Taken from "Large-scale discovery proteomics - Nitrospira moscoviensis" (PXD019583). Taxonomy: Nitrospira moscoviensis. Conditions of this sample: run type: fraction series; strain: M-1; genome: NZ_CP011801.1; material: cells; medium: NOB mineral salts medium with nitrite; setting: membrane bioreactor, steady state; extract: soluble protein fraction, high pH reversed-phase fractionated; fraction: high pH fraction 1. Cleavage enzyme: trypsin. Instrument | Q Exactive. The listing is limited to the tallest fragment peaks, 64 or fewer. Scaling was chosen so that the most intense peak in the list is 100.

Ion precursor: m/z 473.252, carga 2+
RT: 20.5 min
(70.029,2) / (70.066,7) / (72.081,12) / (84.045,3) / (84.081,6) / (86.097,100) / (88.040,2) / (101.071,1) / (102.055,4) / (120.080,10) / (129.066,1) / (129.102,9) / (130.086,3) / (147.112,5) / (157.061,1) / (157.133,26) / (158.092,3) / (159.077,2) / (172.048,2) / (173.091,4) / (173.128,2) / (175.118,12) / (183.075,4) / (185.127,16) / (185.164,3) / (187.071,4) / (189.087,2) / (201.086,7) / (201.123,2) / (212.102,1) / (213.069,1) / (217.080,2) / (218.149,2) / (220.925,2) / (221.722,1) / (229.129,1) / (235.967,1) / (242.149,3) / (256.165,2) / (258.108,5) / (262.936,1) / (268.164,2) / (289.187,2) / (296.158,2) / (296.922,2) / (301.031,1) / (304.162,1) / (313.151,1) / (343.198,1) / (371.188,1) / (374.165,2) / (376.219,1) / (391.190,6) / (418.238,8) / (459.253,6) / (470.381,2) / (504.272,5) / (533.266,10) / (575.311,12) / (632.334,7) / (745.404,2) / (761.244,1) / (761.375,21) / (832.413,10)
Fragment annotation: 175.118 y_1 +R, 304.162 y_2 +E, 391.190 y_3 +S, 504.272 y_4 +I, 575.311 y_5 +A, 761.375 y_7 +GE, 832.413 y_8 +A, 185.127 b_2 +LA, 242.149 b_3 +G, 371.188 b_4 +E, 158.092 y_1-NH3, 374.165 y_3-NH3, 157.133 a_2, 343.198 a_4, 101.071 int AG-CO, 129.066 int AG, 159.077 int GE-CO, 173.091 int EA-CO, 173.128 int IS-CO, 183.075 int EA-H2O, 187.071 int GE, 189.087 int SE-CO, 201.086 int EA, 201.123 int IS, 217.080 int SE, 258.108 int AGE, 84.045 imm E-H2O, 86.097 imm L/I, 102.055 imm E
Matches:
#1 LAGEAISER | 99%
Modified residues: none
Elemental formula: C39H68N12O15
Calculated mass: 944.4927 Da
Matched intensity: 68%
Backbone bonds with an ion: 8 of 8
Protein: Glycogen operon protein GlgX-like protein (glgX, A0A0K2GH55)
Location: 631-639